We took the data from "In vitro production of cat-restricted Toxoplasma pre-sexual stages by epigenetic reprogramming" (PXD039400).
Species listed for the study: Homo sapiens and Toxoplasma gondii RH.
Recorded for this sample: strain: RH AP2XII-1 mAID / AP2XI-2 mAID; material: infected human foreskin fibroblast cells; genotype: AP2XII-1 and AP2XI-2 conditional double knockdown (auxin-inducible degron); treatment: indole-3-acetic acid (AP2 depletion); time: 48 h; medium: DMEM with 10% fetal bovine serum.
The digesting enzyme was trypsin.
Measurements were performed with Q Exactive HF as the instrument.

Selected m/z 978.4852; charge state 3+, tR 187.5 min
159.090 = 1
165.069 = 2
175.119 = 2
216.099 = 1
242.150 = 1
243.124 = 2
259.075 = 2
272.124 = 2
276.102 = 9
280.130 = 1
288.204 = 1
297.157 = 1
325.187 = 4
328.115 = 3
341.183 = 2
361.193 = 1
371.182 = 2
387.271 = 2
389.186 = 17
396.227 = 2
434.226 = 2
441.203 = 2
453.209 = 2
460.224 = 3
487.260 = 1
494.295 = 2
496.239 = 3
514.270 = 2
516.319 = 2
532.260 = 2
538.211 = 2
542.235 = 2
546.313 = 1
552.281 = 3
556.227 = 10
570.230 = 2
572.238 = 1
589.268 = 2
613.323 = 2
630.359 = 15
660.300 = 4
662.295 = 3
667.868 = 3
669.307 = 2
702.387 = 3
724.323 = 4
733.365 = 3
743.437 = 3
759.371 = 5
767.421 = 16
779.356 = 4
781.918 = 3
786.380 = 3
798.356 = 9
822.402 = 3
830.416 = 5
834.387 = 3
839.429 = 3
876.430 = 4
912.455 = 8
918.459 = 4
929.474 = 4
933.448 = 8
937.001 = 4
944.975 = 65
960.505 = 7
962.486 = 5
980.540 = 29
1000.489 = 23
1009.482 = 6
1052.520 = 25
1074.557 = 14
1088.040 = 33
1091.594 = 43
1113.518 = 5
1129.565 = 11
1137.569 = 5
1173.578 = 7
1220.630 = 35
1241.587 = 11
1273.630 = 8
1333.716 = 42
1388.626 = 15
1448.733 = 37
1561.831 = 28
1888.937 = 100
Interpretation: M(ox)QLAEAVASQPDDLDLENPLHNEVLR
P(correct): 0.99
Monoisotopic mass: 2932.4237 Da | Precursor error: +3.4 ppm | Cleavages seen: 20 of 25 | Protein match: Exportin 7, putative (BN1205_053090, B9PYV2) | Location: 469-494 | Residues whose order the peaks leave open: S9-Q10, P11-D13, N18-L20
Peak assignments: {"y16": 1888.937, "y16(2+)": 944.975, "y9": 1091.594, "y11": 1333.716, "y12": 1448.733, "y10": 1220.630, "y19(2+)": 1088.040, "y13": 1561.831, "y18(2+)": 1052.520, "y17-17(2+)": 1000.489, "b3": 389.186, "y6": 767.421, "y5": 630.359, "y9-17": 1074.557, "internal PDDLD": 556.227, "b2": 276.102, "y20(2+)": 1137.569, "b8": 830.416, "b7": 759.371, "b3-64": 325.187, "y25(3+)": 929.474, "b6": 660.300, "b4": 460.224, "internal PDD": 328.115, "b5": 589.268, "internal PDDLDL": 669.307, "y4": 516.319, "y5-17": 613.323, "b3-18": 371.182, "y3": 387.271, "b4-64": 396.227, "b2-17": 259.075, "y1": 175.119, "internal AEA": 272.124, "b5-17": 572.238, "a3": 361.193, "internal QL": 242.150, "internal SQ": 216.099, "y2": 288.204}